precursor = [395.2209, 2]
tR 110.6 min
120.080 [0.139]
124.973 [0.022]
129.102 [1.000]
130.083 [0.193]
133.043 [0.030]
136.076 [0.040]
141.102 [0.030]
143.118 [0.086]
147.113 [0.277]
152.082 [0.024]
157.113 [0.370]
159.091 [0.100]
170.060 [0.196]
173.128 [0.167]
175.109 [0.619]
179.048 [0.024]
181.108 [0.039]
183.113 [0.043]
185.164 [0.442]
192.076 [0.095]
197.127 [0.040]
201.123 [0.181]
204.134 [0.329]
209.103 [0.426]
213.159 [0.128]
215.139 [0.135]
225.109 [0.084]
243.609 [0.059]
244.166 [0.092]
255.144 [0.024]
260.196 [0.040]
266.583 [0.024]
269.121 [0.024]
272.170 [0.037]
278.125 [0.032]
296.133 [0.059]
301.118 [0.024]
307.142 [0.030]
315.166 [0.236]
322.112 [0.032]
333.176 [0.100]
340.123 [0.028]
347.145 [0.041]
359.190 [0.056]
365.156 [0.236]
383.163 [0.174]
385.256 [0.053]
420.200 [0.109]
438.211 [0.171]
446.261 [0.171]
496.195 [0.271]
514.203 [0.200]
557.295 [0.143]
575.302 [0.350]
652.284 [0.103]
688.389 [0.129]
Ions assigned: 147.113 y1 +K, 204.134 y2 +G, 333.176 y3 +Q(+0.98), 446.261 y4 +I, 575.302 y5 +E, 688.389 y6 +L, 215.139 b2 +TL, 129.102 y1-H2O, 315.166 y3-H2O, 557.295 y5-H2O, 197.127 b2-H2O
ID: TLEIQ(+0.98)GK (very strong, 99%)
Modified residues: deamidation on Q5
Calculated monoisotopic mass: 788.4280 Da
Precursor error: -0.9 ppm
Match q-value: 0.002
Protein match: Ras-related protein Rab-43 (RAB43, Q86YS6)
Location: 59-65
Protein's organism: Homo sapiens
Order not fixed by the main ion series: none

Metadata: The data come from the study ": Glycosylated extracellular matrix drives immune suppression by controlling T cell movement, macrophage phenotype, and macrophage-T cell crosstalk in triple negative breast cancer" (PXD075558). The sample analysed here came from Homo sapiens. The protease here was trypsin. Data were collected on Q Exactive.